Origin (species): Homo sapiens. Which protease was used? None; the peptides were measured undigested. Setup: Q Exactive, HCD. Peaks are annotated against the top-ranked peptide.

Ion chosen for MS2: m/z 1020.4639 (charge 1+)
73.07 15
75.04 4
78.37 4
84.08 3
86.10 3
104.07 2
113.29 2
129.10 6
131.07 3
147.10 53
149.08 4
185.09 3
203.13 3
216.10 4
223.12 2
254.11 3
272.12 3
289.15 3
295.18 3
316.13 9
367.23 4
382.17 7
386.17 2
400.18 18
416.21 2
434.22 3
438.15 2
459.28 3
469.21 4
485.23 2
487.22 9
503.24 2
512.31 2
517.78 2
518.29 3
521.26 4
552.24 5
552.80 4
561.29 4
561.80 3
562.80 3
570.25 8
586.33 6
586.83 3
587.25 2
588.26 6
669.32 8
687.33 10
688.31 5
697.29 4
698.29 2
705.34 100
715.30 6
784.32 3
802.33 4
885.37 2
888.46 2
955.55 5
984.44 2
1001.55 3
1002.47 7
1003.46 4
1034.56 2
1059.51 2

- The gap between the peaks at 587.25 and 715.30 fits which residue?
  The gap amounts to 128.05; the matching residue is glutamine (Q) at residue mass 128.06.

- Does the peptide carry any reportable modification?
  No modification to report.

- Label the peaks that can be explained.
  434.22 → y4
521.26 → y5 +S
705.34 → y7 +PS
316.13 → b2 +WE
587.25 → b5 +PSS
715.30 → b6 +Q
802.33 → b7 +S
416.21 → y4-H2O
503.24 → y5-H2O
687.33 → y7-H2O
688.31 → y7-NH3
697.29 → b6-H2O
698.29 → b6-NH3
784.32 → b7-H2O
885.37 → b8-H2O
185.09 → internal PS
216.10 → internal SQ
254.11 → internal PSS-H2O
272.12 → internal PSS
400.18 → internal PSSQ
487.22 → internal PSSQS
588.26 → internal PSSQST

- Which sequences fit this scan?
  WEPSSQSTV (99%)

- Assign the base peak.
  Assignment for m/z 705.34: y7, i.e. the last 7 residues (PSSQSTV), charge 1+.

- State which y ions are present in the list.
  y4, y5 and y7.

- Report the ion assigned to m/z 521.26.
  That peak, m/z 521.26, is y5: the last 5 residues (SQSTV), charge 1+.

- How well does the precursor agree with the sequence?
  A theoretical m/z of 1020.4633 puts the error at +0.6 ppm.